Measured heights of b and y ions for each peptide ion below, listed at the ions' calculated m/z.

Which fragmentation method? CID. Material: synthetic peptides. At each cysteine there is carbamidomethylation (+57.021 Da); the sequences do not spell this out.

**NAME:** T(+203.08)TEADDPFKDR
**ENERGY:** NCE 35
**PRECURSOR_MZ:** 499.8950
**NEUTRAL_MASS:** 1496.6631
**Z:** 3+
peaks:
- (175.119; 9) = y1
- (331.685; 45) = y5++
- (389.198; 64) = y6++
- (406.182; 9) = b2
- (482.230; 55) = y8++
- (546.751; 100) = y9++
- (662.362; 18) = y5
- (721.289; 18) = b5

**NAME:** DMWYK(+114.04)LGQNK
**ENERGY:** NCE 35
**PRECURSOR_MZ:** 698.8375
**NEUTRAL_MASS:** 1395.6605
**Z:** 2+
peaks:
- (247.075; 4) = b2
- (261.156; 12) = y2
- (389.214; 7) = y3
- (433.154; 31) = b3
- (446.236; 57) = y4
- (482.764; 5) = y7++
- (559.320; 66) = y5
- (568.763; 1) = b8++
- (575.804; 100) = y8++
- (596.217; 15) = b4
- (625.785; 1) = b9++
- (641.324; 68) = y9++
- (801.458; 56) = y6
- (838.355; 21) = b5
- (951.439; 27) = b6
- (964.521; 64) = y7
- (1008.461; 6) = b7
- (1136.519; 10) = b8
- (1150.600; 12) = y8
- (1250.562; 6) = b9

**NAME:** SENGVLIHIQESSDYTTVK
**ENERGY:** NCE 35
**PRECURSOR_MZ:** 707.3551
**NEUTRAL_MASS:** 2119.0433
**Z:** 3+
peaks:
- (217.082; 4) = b2
- (331.125; 2) = b3
- (363.687; 1) = y6++
- (388.146; 2) = b4
- (425.725; 1) = b8++
- (448.277; 1) = y4
- (487.215; 2) = b5
- (546.296; 2) = b10++
- (579.270; 1) = y10++
- (600.299; 9) = b6
- (610.817; 6) = b11++
- (611.340; 9) = y5
- (635.812; 7) = y11++
- (654.333; 6) = b12++
- (697.849; 47) = b13++
- (713.383; 1) = b7
- (726.367; 3) = y6
- (755.363; 3) = b14++
- (760.883; 17) = y13++
- (813.399; 6) = y7
- (817.425; 39) = y14++
- (850.442; 2) = b8
- (866.959; 17) = y15++
- (895.470; 35) = y16++
- (900.431; 5) = y8
- (937.942; 3) = b17++
- (952.492; 100) = y17++
- (963.526; 1) = b9
- (987.476; 2) = b18++
- (1017.013; 2) = y18++
- (1029.474; 4) = y9
- (1157.532; 2) = y10

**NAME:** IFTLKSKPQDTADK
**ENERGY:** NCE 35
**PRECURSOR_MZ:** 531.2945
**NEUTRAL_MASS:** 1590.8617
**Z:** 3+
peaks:
- (261.160; 15) = b2
- (262.140; 4) = y2
- (345.713; 2) = b6++
- (362.207; 9) = b3
- (387.685; 18) = y7++
- (434.225; 13) = y4
- (451.733; 4) = y8++
- (458.287; 2) = b8++
- (475.292; 3) = b4
- (495.249; 14) = y9++
- (522.316; 11) = b9++
- (549.251; 4) = y5
- (559.296; 26) = y10++
- (579.830; 8) = b10++
- (603.386; 2) = b5
- (615.838; 20) = y11++
- (630.353; 1) = b11++
- (666.362; 100) = y12++
- (677.310; 3) = y6
- (690.419; 3) = b6
- (723.385; 71) = b13++
- (739.896; 40) = y13++
- (774.363; 19) = y7
- (818.513; 6) = b7
- (902.458; 2) = y8
- (989.490; 7) = y9

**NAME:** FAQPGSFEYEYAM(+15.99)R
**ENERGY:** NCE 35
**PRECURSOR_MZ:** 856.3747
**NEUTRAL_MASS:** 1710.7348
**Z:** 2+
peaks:
- (322.154; 2) = y2
- (347.171; 12) = b3
- (393.191; 5) = y3
- (501.246; 1) = b5
- (556.255; 11) = y4
- (588.278; 3) = b6
- (683.293; 100) = y11++
- (685.297; 9) = y5
- (735.346; 4) = b7
- (747.322; 25) = y12++
- (782.840; 2) = y13++
- (848.361; 13) = y6
- (977.403; 14) = y7
- (1027.452; 3) = b9
- (1124.472; 12) = y8
- (1156.495; 5) = b10
- (1211.504; 5) = y9
- (1268.525; 4) = y10
- (1319.558; 3) = b11
- (1365.578; 97) = y11
- (1390.595; 1) = b12

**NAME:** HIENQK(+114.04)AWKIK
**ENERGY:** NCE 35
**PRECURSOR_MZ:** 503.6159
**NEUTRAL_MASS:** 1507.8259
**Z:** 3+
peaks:
- (147.113; 6) = y1
- (247.622; 4) = b4++
- (251.150; 30) = b2
- (260.197; 18) = y2
- (311.651; 2) = b5++
- (323.208; 4) = y5++
- (380.193; 9) = b3
- (388.292; 20) = y3
- (432.720; 24) = b6++
- (444.277; 17) = y6++
- (468.238; 13) = b7++
- (494.236; 36) = b4
- (508.306; 2) = y7++
- (561.278; 12) = b8++
- (565.327; 19) = y8++
- (574.371; 50) = y4
- (622.294; 41) = b5
- (625.325; 21) = b9++
- (629.849; 61) = y9++
- (645.408; 70) = y5
- (681.867; 100) = b10++
- (686.391; 56) = y10++
- (864.432; 2) = b6
- (887.546; 7) = y6
- (935.469; 5) = b7
- (1121.549; 7) = b8

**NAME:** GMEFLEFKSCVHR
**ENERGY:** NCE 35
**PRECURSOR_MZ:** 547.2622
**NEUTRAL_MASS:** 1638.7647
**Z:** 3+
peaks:
- (175.119; 2) = y1
- (189.069; 6) = b2
- (312.178; 2) = y2
- (318.112; 5) = b3
- (329.658; 1) = y5++
- (393.706; 4) = y6++
- (411.246; 2) = y3
- (465.180; 3) = b4
- (467.240; 13) = y7++
- (491.739; 8) = b8++
- (531.761; 15) = y8++
- (571.277; 2) = y4
- (578.264; 3) = b5
- (588.303; 31) = y9++
- (615.270; 1) = b10++
- (658.309; 5) = y5
- (661.837; 58) = y10++
- (664.804; 2) = b11++
- (707.307; 3) = b6
- (726.359; 100) = y11++
- (733.334; 3) = b12++
- (854.375; 1) = b7

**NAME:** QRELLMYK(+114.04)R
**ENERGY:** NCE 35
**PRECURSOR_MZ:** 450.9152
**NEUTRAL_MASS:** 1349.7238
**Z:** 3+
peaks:
- (175.119; 7) = y1
- (264.150; 4) = b4++
- (285.167; 3) = b2
- (290.664; 22) = y3++
- (320.692; 17) = b5++
- (356.184; 49) = y4++
- (386.213; 23) = b6++
- (412.726; 41) = y5++
- (414.210; 6) = b3
- (417.257; 42) = y2
- (467.744; 5) = b7++
- (469.268; 4) = y6++
- (527.294; 33) = b4
- (533.789; 2) = y7++
- (580.320; 100) = y3
- (588.813; 6) = b8++
- (611.840; 1) = y8++
- (640.378; 58) = b5
- (711.361; 48) = y4
- (771.418; 14) = b6
- (824.445; 2) = y5

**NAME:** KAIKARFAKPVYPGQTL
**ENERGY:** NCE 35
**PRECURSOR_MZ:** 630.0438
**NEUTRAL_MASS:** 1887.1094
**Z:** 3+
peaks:
- (233.150; 9) = y2
- (441.318; 1) = b4
- (443.785; 2) = b8++
- (507.832; 7) = b9++
- (515.282; 24) = y5
- (537.303; 4) = y10++
- (556.359; 2) = b10++
- (605.893; 9) = b11++
- (610.837; 1) = y11++
- (678.346; 11) = y6
- (687.424; 42) = b12++
- (724.406; 3) = y13++
- (735.951; 4) = b13++
- (764.462; 9) = b14++
- (788.454; 5) = y14++
- (815.525; 5) = b7
- (828.491; 100) = b15++
- (844.996; 14) = y15++
- (874.467; 3) = y8
- (879.015; 18) = b16++
- (880.515; 51) = y16++
- (886.562; 5) = b8
- (1014.657; 2) = b9

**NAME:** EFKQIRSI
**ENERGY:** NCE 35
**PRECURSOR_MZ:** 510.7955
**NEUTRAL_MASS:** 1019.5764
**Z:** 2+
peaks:
- (372.740; 43) = y6++
- (375.235; 29) = y3
- (445.248; 71) = b7++
- (446.274; 100) = y7++
- (488.319; 57) = y4
- (616.378; 71) = y5

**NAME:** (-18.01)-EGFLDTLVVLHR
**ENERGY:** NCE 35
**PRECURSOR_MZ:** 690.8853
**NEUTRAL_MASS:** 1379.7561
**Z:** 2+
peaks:
- (312.178; 25) = y2
- (316.129; 2) = b3
- (419.269; 9) = y7++
- (425.262; 61) = y3
- (429.213; 12) = b4
- (476.782; 10) = y8++
- (524.330; 100) = y4
- (533.324; 5) = y9++
- (544.240; 14) = b5
- (606.859; 3) = y10++
- (623.399; 77) = y5
- (645.288; 48) = b6
- (736.483; 36) = y6
- (758.372; 23) = b7
- (837.531; 46) = y7
- (857.440; 38) = b8
- (952.557; 29) = y8
- (956.509; 14) = b9
- (1065.641; 1) = y9
- (1069.593; 2) = b10
- (1206.652; 10) = b11

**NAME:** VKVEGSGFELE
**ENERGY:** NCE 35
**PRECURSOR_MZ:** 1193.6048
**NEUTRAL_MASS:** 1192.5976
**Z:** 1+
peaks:
- (456.282; 3) = b4
- (513.303; 4) = b5
- (537.255; 1) = y4
- (600.335; 6) = b6
- (657.357; 4) = b7
- (681.309; 2) = y6
- (738.330; 13) = y7
- (804.425; 16) = b8
- (867.373; 6) = y8
- (933.468; 43) = b9
- (966.441; 9) = y9
- (1046.552; 100) = b10
- (1094.536; 5) = y10

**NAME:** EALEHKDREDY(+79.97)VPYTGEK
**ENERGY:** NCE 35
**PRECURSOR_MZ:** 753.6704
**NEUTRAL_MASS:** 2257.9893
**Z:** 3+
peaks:
- (314.171; 2) = b3
- (333.177; 9) = y3
- (347.674; 2) = y6++
- (397.208; 2) = y7++
- (434.225; 22) = y4
- (443.214; 3) = b4
- (490.251; 12) = b8++
- (554.773; 10) = b9++
- (576.236; 3) = y9++
- (580.273; 9) = b5
- (597.288; 5) = y5
- (612.286; 28) = b10++
- (640.758; 3) = y10++
- (694.341; 100) = y6
- (708.367; 9) = b6
- (718.808; 64) = y11++
- (733.801; 16) = b11++
- (776.322; 40) = y12++
- (783.335; 22) = b12++
- (793.409; 13) = y7
- (823.394; 16) = b7
- (831.862; 10) = b13++
- (840.369; 45) = y13++
- (908.899; 72) = y14++
- (913.393; 8) = b14++
- (963.917; 26) = b15++
- (973.420; 19) = y15++
- (979.496; 1) = b8
- (992.428; 6) = b16++
- (1029.962; 17) = y16++
- (1036.439; 36) = y8
- (1056.949; 22) = b17++
- (1065.481; 7) = y17++
- (1151.466; 11) = y9
- (1223.565; 1) = b10
- (1436.609; 1) = y11
- (1466.595; 1) = b11
- (1565.663; 2) = b12

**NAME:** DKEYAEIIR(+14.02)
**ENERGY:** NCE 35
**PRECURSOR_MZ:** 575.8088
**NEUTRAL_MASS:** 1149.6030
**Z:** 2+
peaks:
- (189.135; 4) = y1
- (244.129; 17) = b2
- (302.219; 6) = y2
- (373.172; 31) = b3
- (415.303; 12) = y3
- (518.295; 57) = y8++
- (536.235; 20) = b4
- (544.345; 22) = y4
- (607.272; 8) = b5
- (615.382; 47) = y5
- (736.315; 4) = b6
- (778.446; 98) = y6
- (849.399; 4) = b7
- (907.488; 100) = y7
- (962.483; 7) = b8